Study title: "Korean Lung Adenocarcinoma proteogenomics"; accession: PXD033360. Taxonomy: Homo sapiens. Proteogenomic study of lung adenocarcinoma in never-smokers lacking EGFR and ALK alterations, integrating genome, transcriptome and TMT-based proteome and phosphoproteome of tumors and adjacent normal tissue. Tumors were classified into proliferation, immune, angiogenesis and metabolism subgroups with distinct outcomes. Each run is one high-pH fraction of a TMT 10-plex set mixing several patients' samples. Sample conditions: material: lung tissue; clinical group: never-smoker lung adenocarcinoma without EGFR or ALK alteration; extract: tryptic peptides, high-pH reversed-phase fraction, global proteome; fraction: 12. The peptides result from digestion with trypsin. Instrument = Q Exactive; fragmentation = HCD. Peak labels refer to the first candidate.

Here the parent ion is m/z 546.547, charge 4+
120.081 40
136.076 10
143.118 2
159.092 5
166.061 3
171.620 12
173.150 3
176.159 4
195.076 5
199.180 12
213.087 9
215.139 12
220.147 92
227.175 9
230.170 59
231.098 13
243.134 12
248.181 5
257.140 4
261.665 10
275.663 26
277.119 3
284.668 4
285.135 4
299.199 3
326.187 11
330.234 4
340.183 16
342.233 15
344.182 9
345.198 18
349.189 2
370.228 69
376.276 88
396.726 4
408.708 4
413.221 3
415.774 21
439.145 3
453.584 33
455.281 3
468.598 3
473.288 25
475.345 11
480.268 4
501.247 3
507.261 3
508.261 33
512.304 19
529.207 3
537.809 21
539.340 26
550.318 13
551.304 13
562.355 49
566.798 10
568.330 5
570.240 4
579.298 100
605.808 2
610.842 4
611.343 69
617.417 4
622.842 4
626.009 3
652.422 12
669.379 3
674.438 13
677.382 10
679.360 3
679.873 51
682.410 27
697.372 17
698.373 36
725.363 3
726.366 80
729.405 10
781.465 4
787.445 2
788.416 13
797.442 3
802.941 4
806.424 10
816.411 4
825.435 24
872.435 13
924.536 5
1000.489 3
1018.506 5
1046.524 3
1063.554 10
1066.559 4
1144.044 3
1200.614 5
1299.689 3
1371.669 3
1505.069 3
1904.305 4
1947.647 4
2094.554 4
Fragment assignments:
120.081,immonium F
136.076,immonium Y
230.170,intact tag
257.140,HF-CO internal
277.119,FE internal
285.135,HF internal
345.198,b1
376.276,y1
415.774,y6^2
453.584,y10^3
473.288,y7^2
475.345,y2
480.268,a2
508.261,b2
529.207,HFED internal
537.809,y8^2
551.304,a3
579.298,b3
611.343,y9^2
617.417,y4
674.438,y5
679.873,y10^2
698.373,a4
726.366,b4
729.405,y11^2
797.442,a5
802.941,y12^2
825.435,b5
Sequences that fit:
  [TMT6plex]-DYAFVHFEDRGAAVK[TMT6plex] (99%)
Explained intensity: 52% | Cleavages seen: 13 of 14 | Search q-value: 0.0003 | Protein match: Heterogeneous nuclear ribonucleoprotein R (HNRNPR, O43390) | Precursor neutral mass: 2182.159 Da | Residues the ladder does not order: none